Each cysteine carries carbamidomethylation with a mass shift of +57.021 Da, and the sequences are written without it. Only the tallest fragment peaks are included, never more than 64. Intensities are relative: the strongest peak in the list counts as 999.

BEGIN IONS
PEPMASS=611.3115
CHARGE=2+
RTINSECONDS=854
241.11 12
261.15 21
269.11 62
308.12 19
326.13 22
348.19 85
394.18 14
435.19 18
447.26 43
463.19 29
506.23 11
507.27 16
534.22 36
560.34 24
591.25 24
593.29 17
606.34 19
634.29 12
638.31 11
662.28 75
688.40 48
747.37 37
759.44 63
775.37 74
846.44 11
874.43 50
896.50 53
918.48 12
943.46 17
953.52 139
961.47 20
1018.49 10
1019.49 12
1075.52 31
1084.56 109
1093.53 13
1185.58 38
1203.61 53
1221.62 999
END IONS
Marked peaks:
mz,ion
261.15,y3+
348.19,y4+
447.26,y5+
560.34,y6+
688.40,y8+
759.44,y9+
896.50,y10+
953.52,y11+
1084.56,y12+
269.11,b2+
326.13,b3+
463.19,b4+
534.22,b5+
591.25,b6+
662.28,b7+
775.37,b8+
874.43,b9+
961.47,b10+
1018.49,b11+
1075.52,b12+
308.12,b3-H2O+
943.46,b10-H2O+
241.11,a2+
435.19,a4+
506.23,a5+
634.29,a7+
747.37,a8+
846.44,a9+
1221.62,parent+
1019.49,b11+ M+1
Call: HMGHAGAIVSGGK
Probability: 0.99
Not ruled out: none
Mods: none | Chemical formula: C51H84N18O15S | Matched intensity: 92% | Backbone bonds with an ion: 12 of 12 | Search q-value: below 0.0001 | Species: Caulobacter vibrioides | Residues whose order the peaks leave open: none

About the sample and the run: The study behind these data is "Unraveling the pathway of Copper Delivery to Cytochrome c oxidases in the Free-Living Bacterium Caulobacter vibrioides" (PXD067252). organism=Caulobacter vibrioides NA1000. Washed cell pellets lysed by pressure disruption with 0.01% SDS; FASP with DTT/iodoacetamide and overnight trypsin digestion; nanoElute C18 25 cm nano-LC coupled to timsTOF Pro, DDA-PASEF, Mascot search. Experimental condition: strain: NA1000; material: whole cells. Protease: trypsin. Note that the instrument was timsTOF Pro.